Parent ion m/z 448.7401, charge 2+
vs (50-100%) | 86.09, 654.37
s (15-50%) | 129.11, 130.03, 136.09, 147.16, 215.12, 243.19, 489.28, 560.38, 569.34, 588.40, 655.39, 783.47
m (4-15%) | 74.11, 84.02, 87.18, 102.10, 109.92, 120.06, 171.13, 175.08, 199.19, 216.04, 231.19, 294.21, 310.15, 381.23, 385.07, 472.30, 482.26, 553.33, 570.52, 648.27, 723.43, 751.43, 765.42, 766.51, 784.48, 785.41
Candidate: IETATSFK 99%
Elemental formula: C40H65N9O14 | Precursor error: +0.6 ppm | Intensity explained: 48% | Cleavages seen: 7 of 7 | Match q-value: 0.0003 | Protein: Membrane-bound glycerophospholipid O-acyltransferase 1 (MBOAT1, Q6ZNC8) | Protein positions: 336-343 | Species: Homo sapiens | Order not fixed by the main ion series: none
Fragment annotation:
y6 654.37
a2 215.12
y7 783.47
b2 243.19
y6 iso1 655.39
y1-H2O 129.11
y1 147.16
y3 381.23
y4 482.26
y2 294.21
y7-H2O 765.42
y7 iso1 784.48
y5 553.33
imm F 120.06
y7-H2O iso1 766.51

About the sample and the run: Organism of origin: Homo sapiens. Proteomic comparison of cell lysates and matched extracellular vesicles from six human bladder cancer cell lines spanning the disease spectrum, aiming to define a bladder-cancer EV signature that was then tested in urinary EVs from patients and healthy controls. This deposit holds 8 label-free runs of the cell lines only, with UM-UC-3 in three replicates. Digestion was done with trypsin. Instrument: Orbitrap Eclipse (fragmentation by HCD). Fragments were measured at unit resolution, so match them within 0.5 m/z.